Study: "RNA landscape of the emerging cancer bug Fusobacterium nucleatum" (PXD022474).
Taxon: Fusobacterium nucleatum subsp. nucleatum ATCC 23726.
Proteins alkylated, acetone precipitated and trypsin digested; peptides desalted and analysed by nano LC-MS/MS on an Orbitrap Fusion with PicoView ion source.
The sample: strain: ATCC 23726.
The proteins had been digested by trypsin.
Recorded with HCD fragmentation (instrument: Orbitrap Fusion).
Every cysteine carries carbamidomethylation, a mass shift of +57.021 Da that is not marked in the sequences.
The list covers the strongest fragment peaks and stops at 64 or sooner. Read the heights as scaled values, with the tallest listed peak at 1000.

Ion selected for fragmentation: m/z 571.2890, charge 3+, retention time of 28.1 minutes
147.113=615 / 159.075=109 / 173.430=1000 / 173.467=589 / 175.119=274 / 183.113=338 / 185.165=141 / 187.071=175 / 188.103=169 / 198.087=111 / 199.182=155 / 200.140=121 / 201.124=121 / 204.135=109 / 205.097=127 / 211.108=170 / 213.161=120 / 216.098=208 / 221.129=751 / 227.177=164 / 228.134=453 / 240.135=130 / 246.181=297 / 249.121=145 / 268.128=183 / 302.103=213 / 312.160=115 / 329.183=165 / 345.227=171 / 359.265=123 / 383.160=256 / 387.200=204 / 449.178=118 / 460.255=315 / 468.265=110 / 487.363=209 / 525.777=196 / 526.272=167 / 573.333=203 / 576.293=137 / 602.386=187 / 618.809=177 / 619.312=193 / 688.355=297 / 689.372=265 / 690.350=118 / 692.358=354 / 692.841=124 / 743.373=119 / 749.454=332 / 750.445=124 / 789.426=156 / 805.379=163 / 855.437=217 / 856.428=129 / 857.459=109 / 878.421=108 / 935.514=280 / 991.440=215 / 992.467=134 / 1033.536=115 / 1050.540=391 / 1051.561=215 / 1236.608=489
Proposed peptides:
* INTFGEN(deam)GEFDKIVK: confident, 99%
Modified residues: deamidation on N7
Chemical formula: C77H118N18O26
Theoretical neutral mass: 1710.8465 Da
Precursor error: -0.8 ppm
Bond coverage: 11 of 14
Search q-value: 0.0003
Protein match: Tetratricopeptide repeat protein (HMPREF0397_0107, D5RA72)
Protein positions: 9-23
Taxon: Fusobacterium nucleatum
Peak annotations:
m/z 147.113: y1+
m/z 200.140: a2+
m/z 211.108: b2-NH3+
m/z 228.134: b2+
m/z 246.181: y2+
m/z 329.183: b3+
m/z 359.265: y3+
m/z 468.265: y8++
m/z 487.363: y4+
m/z 525.777: y9++
m/z 602.386: y5+
m/z 618.809: y11++
m/z 619.312: y11++ 13C
m/z 749.454: y6+
m/z 856.428: precursor++
m/z 935.514: y8+
m/z 1050.540: y9+
m/z 1236.608: y11+